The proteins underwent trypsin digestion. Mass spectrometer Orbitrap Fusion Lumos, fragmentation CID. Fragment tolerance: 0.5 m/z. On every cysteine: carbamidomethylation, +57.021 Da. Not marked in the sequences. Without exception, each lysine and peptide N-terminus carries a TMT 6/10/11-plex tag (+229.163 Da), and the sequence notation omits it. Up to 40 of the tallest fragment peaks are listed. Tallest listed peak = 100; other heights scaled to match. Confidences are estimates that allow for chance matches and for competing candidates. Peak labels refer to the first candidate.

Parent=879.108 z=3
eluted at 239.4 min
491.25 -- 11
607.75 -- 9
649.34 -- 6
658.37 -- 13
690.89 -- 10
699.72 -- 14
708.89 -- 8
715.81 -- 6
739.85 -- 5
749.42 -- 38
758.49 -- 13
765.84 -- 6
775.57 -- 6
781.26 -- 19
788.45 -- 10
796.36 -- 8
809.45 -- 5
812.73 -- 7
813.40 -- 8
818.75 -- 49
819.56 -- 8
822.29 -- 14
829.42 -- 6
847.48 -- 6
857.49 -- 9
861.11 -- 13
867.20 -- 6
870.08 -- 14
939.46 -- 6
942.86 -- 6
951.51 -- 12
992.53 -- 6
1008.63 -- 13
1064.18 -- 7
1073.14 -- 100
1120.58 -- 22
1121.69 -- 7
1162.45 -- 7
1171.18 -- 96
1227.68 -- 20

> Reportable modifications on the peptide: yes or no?
None.

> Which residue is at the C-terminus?
Tyrosine, i.e. Y.

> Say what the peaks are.
ion	m/z
b16++	1073.14
b18++	1171.18
b11-H2O++	749.42
y9	1120.58
b19++	1227.68
b12++	822.29
b15++	1008.63
b11++	758.49
b9++	658.37
b14++	951.51
y4	491.25
b8++	607.75
b12-H2O++	813.40
b10++	708.89
b16-H2O++	1064.18
y8	992.53

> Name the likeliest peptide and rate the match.
IFHDLDMLTTVQEENEPVIY, 99%

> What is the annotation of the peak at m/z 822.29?
The ion b12++ gives the peak at m/z 822.29; it corresponds to the first 12 residues (IFHDLDMLTTVQ), charge 2+.

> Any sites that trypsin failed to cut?
Missed cleavages: none.

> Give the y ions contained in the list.
y4, y8 and y9.

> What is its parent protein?
Serine beta-lactamase-like protein LACTB, mitochondrial (Lactb, D3ZFJ6), residues 353 to 372.